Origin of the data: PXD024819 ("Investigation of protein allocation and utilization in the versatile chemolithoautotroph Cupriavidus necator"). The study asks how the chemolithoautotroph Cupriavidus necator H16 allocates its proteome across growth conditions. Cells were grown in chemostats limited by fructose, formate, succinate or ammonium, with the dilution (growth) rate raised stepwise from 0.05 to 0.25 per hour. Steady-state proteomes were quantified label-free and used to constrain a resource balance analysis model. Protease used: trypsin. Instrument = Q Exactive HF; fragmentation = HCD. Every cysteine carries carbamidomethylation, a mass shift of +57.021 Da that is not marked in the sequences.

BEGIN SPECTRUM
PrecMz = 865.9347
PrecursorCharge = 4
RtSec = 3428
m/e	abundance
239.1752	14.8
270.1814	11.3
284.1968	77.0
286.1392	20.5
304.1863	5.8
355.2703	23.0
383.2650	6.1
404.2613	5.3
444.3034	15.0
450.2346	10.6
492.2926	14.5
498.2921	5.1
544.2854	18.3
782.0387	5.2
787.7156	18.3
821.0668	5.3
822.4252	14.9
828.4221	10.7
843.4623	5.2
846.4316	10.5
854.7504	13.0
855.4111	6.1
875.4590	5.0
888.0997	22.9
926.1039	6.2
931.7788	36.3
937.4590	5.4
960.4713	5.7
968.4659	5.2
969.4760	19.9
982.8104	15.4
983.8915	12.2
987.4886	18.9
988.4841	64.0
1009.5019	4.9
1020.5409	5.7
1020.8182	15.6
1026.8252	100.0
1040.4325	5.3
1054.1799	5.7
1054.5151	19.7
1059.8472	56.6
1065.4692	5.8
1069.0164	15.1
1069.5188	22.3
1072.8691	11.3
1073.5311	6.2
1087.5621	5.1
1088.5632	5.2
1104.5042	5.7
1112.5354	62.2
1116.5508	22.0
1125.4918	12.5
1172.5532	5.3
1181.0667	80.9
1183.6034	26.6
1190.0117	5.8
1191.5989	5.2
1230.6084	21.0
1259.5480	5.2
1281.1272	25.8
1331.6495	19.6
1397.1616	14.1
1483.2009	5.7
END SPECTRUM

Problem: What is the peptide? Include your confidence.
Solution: LGLVN[Deamidated]GLMTTVHSYTNDQVLTDVYHEDLRR - confident, 98%

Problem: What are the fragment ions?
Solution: 270.1814: internal GLV, 284.1968: b(3), 286.1392: internal N[Deamidated]GL, 355.2703: a(4), 383.2650: b(4), 444.3034: y(3), 498.2921: b(5), 544.2854: y(8)++, 787.7156: y(19)+++, 822.4252: y(13)++, 888.0997: y(22)+++, 931.7788: y(23)+++, 969.4760: y(24)+++, 987.4886: y(16)++, 1026.8252: y(26)+++, 1059.8472: y(27)+++, 1069.0164: y(17)++, 1069.5188: y(17)++ isotope, 1087.5621: y(8), 1088.5632: y(8) isotope, 1112.5354: y(18)++, 1116.5508: y(29)+++, 1172.5532: y(19)-NH3++, 1181.0667: y(19)++, 1230.6084: y(20)++, 1281.1272: y(21)++, 1331.6495: y(22)++, 1397.1616: y(23)++

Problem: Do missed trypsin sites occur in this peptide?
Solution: missed=1; after R29.

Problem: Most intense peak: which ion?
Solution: The signal at m/z 1026.8252 is annotated y(26)+++: the last 26 residues (NGLMTTVHSYTNDQVLTDVYHEDLRR), charge 3+.

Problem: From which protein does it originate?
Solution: Glyceraldehyde-3-phosphate dehydrogenase, chromosomal (cbbGC, P50321), residues 171 to 200.